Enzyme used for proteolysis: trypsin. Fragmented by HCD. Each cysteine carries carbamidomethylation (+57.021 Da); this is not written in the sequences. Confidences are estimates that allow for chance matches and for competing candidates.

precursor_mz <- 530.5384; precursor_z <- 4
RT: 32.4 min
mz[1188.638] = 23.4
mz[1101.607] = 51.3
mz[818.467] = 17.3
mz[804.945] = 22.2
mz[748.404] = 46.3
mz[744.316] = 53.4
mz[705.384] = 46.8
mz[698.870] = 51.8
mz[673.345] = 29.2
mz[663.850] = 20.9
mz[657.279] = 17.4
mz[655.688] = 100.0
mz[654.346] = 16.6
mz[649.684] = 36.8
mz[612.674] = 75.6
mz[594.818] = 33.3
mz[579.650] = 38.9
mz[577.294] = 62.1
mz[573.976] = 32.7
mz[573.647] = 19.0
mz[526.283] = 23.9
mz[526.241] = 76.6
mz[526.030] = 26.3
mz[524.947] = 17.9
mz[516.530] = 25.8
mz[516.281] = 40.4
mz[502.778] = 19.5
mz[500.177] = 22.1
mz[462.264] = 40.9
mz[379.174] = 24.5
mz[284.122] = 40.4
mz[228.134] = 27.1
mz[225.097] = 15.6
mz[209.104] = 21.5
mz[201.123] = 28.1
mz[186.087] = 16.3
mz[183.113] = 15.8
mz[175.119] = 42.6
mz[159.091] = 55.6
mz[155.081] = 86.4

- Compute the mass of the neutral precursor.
  That works out to 2118.124 Da: (m/z − 1.00728) × 4.

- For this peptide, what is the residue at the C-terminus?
  It is arginine (R).

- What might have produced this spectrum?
  1. GPEVQLVAHSPWLKDSLSR 0.99

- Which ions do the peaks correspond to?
  b2 155.081, immonium W 159.091, y1 175.119, internal SL-H2O 183.113, internal SL 201.123, internal AH 209.104, internal HS 225.097, internal VQ 228.134, b3 284.122, y4 462.264, y8 2+ 502.778, y18 4+ 516.281, y18 4+ iso1 516.530, parent-H2O 4+ 526.030, parent-NH3 4+ 526.283, y5 577.294, y15 3+ 579.650, y10 2+ 594.818, y16 3+ 612.674, y11-H2O 2+ 654.346, y17 3+ 655.688, y12 2+ 698.870, y6 705.384, y13 2+ 748.404, y14 2+ 804.945, y7 818.467, y9 1101.607, y10 1188.638